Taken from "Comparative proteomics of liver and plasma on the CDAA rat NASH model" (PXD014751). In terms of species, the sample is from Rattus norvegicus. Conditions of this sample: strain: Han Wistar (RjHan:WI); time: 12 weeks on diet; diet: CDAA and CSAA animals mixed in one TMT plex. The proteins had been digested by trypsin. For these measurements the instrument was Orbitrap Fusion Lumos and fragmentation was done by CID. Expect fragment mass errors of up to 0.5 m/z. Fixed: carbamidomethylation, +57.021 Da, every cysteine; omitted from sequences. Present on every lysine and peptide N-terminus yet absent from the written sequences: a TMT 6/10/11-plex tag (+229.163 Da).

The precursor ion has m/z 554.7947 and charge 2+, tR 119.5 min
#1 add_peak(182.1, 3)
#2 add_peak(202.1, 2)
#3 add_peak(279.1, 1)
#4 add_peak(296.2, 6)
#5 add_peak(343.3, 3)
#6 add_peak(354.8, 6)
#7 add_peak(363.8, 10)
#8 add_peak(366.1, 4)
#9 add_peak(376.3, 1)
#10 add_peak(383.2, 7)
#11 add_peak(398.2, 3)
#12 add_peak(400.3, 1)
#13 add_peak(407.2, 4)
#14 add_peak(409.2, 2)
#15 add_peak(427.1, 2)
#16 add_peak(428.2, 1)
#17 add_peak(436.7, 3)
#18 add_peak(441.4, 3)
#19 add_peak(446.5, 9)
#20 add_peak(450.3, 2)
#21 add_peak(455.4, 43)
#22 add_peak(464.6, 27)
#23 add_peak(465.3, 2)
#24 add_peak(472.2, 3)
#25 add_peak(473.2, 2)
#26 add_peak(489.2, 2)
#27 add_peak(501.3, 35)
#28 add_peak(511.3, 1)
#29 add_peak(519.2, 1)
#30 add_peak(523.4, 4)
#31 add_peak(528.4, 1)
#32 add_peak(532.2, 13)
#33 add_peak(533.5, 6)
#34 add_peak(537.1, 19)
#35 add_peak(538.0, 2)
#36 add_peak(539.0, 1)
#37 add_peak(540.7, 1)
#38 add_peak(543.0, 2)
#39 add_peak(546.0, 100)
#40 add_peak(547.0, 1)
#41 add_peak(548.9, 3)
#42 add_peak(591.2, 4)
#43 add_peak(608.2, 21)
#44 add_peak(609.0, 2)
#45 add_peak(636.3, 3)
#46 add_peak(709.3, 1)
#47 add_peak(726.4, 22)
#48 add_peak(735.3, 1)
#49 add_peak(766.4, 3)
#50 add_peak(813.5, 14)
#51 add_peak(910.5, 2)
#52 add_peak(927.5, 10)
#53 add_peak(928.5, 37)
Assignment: LGTPQSNY, 0.99
Monoisotopic mass: 1107.5763 Da
Error: -1.3 ppm
Intensity explained: 50%
Protein match: Peroxisomal acyl-coenzyme A oxidase 2 (Acox2, P97562)
Measured neutral mass: 1107.575 Da
Explained peaks:
#1 add_peak(182.1, 3) [y1]
#2 add_peak(202.1, 2) [?]
#3 add_peak(279.1, 1) [?]
#4 add_peak(296.2, 6) [y2]
#5 add_peak(343.3, 3) [b1]
#6 add_peak(354.8, 6) [?]
#7 add_peak(363.8, 10) [?]
#8 add_peak(366.1, 4) [y3-17]
#9 add_peak(376.3, 1) [?]
#10 add_peak(383.2, 7) [y3]
#11 add_peak(398.2, 3) [?]
#12 add_peak(400.3, 1) [?]
#13 add_peak(407.2, 4) [?]
#14 add_peak(409.2, 2) [?]
#15 add_peak(427.1, 2) [?]
#16 add_peak(428.2, 1) [?]
#17 add_peak(436.7, 3) [?]
#18 add_peak(441.4, 3) [?]
#19 add_peak(446.5, 9) [?]
#20 add_peak(450.3, 2) [?]
#21 add_peak(455.4, 43) [?]
#22 add_peak(464.6, 27) [?]
#23 add_peak(465.3, 2) [?]
#24 add_peak(472.2, 3) [?]
#25 add_peak(473.2, 2) [?]
#26 add_peak(489.2, 2) [?]
#27 add_peak(501.3, 35) [b3]
#28 add_peak(511.3, 1) [?]
#29 add_peak(519.2, 1) [?]
#30 add_peak(523.4, 4) [?]
#31 add_peak(528.4, 1) [?]
#32 add_peak(532.2, 13) [?]
#33 add_peak(533.5, 6) [?]
#34 add_peak(537.1, 19) [?]
#35 add_peak(538.0, 2) [?]
#36 add_peak(539.0, 1) [?]
#37 add_peak(540.7, 1) [?]
#38 add_peak(543.0, 2) [?]
#39 add_peak(546.0, 100) [precursor-18(2+)]
#40 add_peak(547.0, 1) [?]
#41 add_peak(548.9, 3) [?]
#42 add_peak(591.2, 4) [y5-17]
#43 add_peak(608.2, 21) [y5]
#44 add_peak(609.0, 2) [?]
#45 add_peak(636.3, 3) [?]
#46 add_peak(709.3, 1) [?]
#47 add_peak(726.4, 22) [b5]
#48 add_peak(735.3, 1) [?]
#49 add_peak(766.4, 3) [y7]
#50 add_peak(813.5, 14) [b6]
#51 add_peak(910.5, 2) [?]
#52 add_peak(927.5, 10) [b7]
#53 add_peak(928.5, 37) [?]